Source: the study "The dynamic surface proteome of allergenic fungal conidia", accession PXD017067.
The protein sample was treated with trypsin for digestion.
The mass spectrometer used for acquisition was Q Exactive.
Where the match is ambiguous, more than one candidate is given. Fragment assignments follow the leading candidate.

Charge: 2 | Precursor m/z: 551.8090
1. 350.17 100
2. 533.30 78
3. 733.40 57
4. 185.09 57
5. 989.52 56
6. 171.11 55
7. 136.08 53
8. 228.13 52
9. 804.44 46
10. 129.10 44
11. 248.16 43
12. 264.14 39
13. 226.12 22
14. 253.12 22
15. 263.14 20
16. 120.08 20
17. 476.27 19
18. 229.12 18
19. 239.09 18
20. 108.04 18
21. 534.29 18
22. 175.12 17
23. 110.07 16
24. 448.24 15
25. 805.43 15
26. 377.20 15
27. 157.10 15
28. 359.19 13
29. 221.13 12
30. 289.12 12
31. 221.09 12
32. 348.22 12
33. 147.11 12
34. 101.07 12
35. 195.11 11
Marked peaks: 147.11 y1+ | 248.16 y2+ | 377.20 y3+ | 476.27 y4+ | 733.40 y7+ | 804.44 y8+ | 989.52 y11+ | 171.11 b2+ | 228.13 b3+ | 129.10 y1-H2O+ | 359.19 y3-H2O+
Suggested sequence: IGGAAGSLVETK (0.99)
Elemental formula: C47H83N13O17 | Calculated monoisotopic mass: 1101.6030 Da | Backbone bonds with an ion: 9 of 11 | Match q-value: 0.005 | Stretches of unproven order: G6-L8